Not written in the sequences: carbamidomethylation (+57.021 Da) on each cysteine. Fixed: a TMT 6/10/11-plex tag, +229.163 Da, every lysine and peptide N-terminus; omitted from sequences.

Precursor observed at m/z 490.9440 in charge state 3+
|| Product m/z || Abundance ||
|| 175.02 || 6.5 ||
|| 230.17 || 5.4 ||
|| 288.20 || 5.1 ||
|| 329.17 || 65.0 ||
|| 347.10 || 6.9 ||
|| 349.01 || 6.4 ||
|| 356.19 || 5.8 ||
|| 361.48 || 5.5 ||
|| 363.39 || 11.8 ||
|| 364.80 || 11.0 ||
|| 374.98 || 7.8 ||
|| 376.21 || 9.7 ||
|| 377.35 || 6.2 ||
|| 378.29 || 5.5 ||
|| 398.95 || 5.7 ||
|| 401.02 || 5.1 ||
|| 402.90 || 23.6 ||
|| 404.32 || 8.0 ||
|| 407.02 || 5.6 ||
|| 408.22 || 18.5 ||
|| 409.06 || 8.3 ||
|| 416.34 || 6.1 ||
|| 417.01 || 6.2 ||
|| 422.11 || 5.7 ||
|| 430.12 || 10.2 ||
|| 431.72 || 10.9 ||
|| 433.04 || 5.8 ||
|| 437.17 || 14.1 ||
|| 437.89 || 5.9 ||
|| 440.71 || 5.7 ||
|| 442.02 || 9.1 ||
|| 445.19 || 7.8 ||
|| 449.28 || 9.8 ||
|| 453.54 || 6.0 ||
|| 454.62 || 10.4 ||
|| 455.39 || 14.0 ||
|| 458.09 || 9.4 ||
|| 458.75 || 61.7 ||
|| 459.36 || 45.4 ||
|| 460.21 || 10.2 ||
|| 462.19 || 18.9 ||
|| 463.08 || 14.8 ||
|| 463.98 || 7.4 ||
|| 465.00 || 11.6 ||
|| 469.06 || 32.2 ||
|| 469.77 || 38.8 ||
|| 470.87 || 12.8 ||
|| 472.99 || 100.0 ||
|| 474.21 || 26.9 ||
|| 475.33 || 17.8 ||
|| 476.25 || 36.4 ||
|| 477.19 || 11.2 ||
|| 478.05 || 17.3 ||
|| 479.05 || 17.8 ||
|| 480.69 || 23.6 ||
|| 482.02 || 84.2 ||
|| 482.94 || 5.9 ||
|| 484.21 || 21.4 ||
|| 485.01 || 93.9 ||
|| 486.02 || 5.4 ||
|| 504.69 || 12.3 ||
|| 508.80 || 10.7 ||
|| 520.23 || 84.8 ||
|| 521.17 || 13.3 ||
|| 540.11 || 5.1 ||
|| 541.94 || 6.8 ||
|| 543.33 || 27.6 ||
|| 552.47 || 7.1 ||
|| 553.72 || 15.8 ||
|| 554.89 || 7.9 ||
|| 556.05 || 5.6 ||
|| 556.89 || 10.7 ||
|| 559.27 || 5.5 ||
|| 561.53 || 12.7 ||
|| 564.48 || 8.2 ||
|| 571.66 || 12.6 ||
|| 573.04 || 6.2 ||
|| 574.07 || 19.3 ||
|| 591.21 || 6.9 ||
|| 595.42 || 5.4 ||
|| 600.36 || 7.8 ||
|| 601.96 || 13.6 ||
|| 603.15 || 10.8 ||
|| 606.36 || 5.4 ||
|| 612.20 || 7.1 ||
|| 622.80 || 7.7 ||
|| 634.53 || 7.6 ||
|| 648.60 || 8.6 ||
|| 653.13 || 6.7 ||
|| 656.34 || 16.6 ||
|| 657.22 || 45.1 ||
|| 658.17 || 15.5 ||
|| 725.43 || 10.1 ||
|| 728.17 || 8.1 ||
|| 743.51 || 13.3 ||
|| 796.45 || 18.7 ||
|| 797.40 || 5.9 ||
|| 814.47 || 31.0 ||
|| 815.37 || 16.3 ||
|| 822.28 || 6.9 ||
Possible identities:
* TVLISAHGNSSR (firm, 99%)
Mods: only the fixed ones; Molecular formula: C59[13C]4H108N19[15N]O20; Monoisotopic mass: 1469.8153 Da; Error: -3.5 ppm; Cleavages seen: 6 of 11; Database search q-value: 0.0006; Order not shown by the fragments: T1-L3, N9-R12
Fragment ions:
y6^2 329.17
y7^2 364.80
y8^2 or b6^2 408.22
y4-H2O 445.19
b7^2 476.25
parent-H2O^3 485.01
b8^2 504.69
y5 520.23
b3 543.33
b4 656.34
y6 657.22
y6 13C 658.17
b5-H2O 725.43
b5 743.51
b6-H2O 796.45
b6-H2O 13C 797.40
b6 814.47

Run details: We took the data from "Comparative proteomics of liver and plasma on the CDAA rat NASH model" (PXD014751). Material from Rattus norvegicus was analysed. The sample: strain: Han Wistar (RjHan:WI); time: 12 weeks on diet; diet: CDAA and CSAA animals mixed in one TMT plex. The protease used was trypsin. Run on Orbitrap Fusion Lumos, fragmented with CID. Fragment m/z values are accurate only to about 0.5.